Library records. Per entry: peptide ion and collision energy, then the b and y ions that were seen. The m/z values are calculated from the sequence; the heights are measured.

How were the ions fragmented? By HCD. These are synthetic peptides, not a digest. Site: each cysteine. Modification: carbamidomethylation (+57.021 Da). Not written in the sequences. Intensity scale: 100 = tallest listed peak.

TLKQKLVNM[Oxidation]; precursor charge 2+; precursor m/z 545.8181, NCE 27
166.05:100 y1
215.14:22 b2
280.10:26 y2
343.23:3 b3
379.16:5 y3
406.27:6 b7^2+
438.75:61 y7^2+
463.30:7 b8^2+
471.29:11 b4
492.25:5 y4
495.29:10 y8^2+
599.39:5 b5
620.34:10 y5
712.47:6 b6
748.40:35 y6
811.54:18 b7
876.50:33 y7
925.58:9 b8

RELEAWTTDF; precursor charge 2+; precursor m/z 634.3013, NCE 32
166.09:100 y1
281.11:33 y2
300.16:6 b5^2+
382.16:5 y3
443.72:5 b7^2+
528.28:23 b4
599.31:46 b5
785.39:59 b6
886.44:24 b7
987.49:21 b8
1102.52:40 b9

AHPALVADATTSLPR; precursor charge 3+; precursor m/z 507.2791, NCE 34
175.12:14 y1
193.13:1 y3^2+
209.10:100 b2
236.65:1 y4^2+
272.17:31 y2
287.17:4 y5^2+
295.18:4 b6^2+
306.16:3 b3
330.70:5 b7^2+
337.70:1 y6^2+
377.19:16 b4
385.26:22 y3
388.21:9 b8^2+
423.73:2 b9^2+
472.29:77 y4
474.25:1 b10^2+
490.28:47 b5
515.78:1 y10^2+
573.34:83 y5
589.35:37 b6
656.37:3 y13^2+
660.38:12 b7
674.38:39 y6
745.42:11 y7
775.41:26 b8
846.45:10 b9
860.45:10 y8
931.48:4 y9
947.49:1 b10
1030.55:1 y10
1143.64:1 y11

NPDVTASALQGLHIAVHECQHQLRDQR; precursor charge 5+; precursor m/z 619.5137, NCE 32
175.12:13 y1
212.10:48 b2
303.18:100 y2
327.13:13 b3
414.20:2 y9^3+
426.20:10 b4
476.76:3 y7^2+
502.90:7 y11^3+
527.25:6 b5
559.61:4 y13^3+
597.30:31 y14^3+
620.80:27 y9^2+
642.99:33 y15^3+
652.83:3 b13^2+
680.68:9 y16^3+
685.32:17 b7
685.32:17 y10^2+
699.69:46 y17^3+
742.38:36 y18^3+
753.85:14 y11^2+
780.07:21 y19^3+
803.39:12 y12^2+
803.75:17 y20^3+
815.45:13 y6
832.76:40 y21^3+
838.91:30 y13^2+
890.12:13 y23^3+
895.45:17 y14^2+
963.98:15 y15^2+
1049.03:9 y17^2+
1113.06:4 y18^2+

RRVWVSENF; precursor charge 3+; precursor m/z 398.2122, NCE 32
157.11:8 b2^2+
166.09:100 y1
206.64:9 b3^2+
299.68:24 b4^2+
349.22:35 b5^2+
392.73:80 b6^2+
457.25:75 b7^2+
514.28:53 b8^2+

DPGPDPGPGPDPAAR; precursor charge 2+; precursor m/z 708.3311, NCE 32
175.12:7 y1
213.09:16 b2
246.16:1 y2
270.11:21 b3
317.19:1 y3
367.16:26 b4
390.70:18 y8^2+
414.25:100 y4
419.21:5 y9^2+
467.74:51 y10^2+
482.19:29 b5
525.25:3 y11^2+
573.78:9 y12^2+
579.24:1 b6
602.29:11 y13^2+
626.33:8 y6
636.26:6 b7
650.82:12 y14^2+
683.35:5 y7
733.32:3 b8
780.40:25 y8
790.34:6 b9
837.42:17 y9
887.39:4 b10
934.47:94 y10
1002.42:10 b11
1049.50:5 y11
1146.55:6 y12
1203.58:8 y13
1241.54:1 b14

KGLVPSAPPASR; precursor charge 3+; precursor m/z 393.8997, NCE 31
175.12:10 y1
186.12:1 b2
215.62:12 y4^2+
248.17:1 b5^2+
262.15:2 y2
264.15:41 y5^2+
299.21:2 b3
299.67:1 y6^2+
333.19:8 y3
398.28:23 b4
430.24:100 y4
441.25:3 y9^2+
527.29:45 y5
582.36:10 b6
653.40:20 b7
685.36:3 y7